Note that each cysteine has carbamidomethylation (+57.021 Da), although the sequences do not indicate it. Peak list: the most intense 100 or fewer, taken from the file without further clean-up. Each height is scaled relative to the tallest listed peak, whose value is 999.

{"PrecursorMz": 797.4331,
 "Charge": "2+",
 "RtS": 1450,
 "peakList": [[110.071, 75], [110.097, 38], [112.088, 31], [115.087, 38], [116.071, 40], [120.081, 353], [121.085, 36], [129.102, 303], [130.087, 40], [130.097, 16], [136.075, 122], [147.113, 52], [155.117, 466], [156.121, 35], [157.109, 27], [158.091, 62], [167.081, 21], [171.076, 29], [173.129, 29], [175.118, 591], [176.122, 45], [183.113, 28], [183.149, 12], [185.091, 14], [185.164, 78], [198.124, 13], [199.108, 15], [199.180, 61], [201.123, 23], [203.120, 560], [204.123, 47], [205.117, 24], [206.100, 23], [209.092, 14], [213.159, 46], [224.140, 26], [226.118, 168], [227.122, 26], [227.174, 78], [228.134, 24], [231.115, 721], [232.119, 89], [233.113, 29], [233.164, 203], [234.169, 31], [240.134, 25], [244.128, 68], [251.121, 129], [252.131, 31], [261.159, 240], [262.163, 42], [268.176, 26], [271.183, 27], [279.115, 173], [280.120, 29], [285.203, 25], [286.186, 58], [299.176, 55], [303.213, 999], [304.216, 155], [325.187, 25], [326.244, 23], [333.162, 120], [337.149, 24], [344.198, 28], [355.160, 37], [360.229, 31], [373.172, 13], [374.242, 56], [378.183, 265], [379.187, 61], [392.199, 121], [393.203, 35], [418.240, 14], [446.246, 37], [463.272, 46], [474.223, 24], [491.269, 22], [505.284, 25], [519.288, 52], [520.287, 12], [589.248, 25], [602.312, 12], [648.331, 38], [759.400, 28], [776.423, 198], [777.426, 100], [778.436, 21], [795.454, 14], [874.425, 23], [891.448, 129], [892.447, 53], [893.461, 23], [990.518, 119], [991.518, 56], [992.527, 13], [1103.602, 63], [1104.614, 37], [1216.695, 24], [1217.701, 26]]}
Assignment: VMFLLVDKETDKR (confident)
Modified residues: none
Chemical formula: C71H120N18O21S
Precursor mass error: -5.0 ppm
Explained intensity: 75%
Cleavages seen: 11 of 12
Observed mass: 1592.852 Da
Residues whose order the peaks leave open: V1-M2
Peak identities:
Imm-R-17	112.088
Imm-F	120.081
Imm-F isotope	121.085
y1-18	157.109
y1-17	158.091
y1	175.118
y1 isotope	176.122
int. LV-28	185.164
int. LL-28	199.180
a2	203.120
a2 isotope	204.123
int. LV	213.159
int. LL	227.174
b2	231.115
b2 isotope	232.119
int. FL-28	233.164
int. FL-28 isotope	234.169
int. DK	244.128
int. MF-28	251.121
int. FL	261.159
int. FL isotope	262.163
int. MF	279.115
int. MF isotope	280.120
y2-18	285.203
y2-17	286.186
y2	303.213
y2 isotope	304.216
int. LLV	326.244
int. DKE-18	355.160
int. DKE	373.172
int. FLL	374.242
b3	378.183
b3 isotope	379.187
int. MFL	392.199
int. MFL isotope	393.203
y3	418.240
a4	463.272
b4	491.269
int. MFLL	505.284
y4	519.288
y4 isotope	520.287
y5	648.331
y6-17	759.400
y6	776.423
y6 isotope	777.426
y6 2nd isotope	778.436
y7-17	874.425
y7	891.448
y7 isotope	892.447
y8	990.518
y8 isotope	991.518
y8 2nd isotope	992.527
y9	1103.602
y9 isotope	1104.614
y10	1216.695
y10 isotope	1217.701

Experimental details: Sample: Homo sapiens. Urinary exosomes isolated from human urine; proteins digested, peptides fractionated for deep proteome analysis; ubiquitin-remnant (K-GG) peptides enriched by immunoprecipitation; LC-MS/MS on Q Exactive. Experimental condition: material: urinary exosomes. Proteins were cut into peptides with trypsin. Spectra were acquired by HCD fragmentation.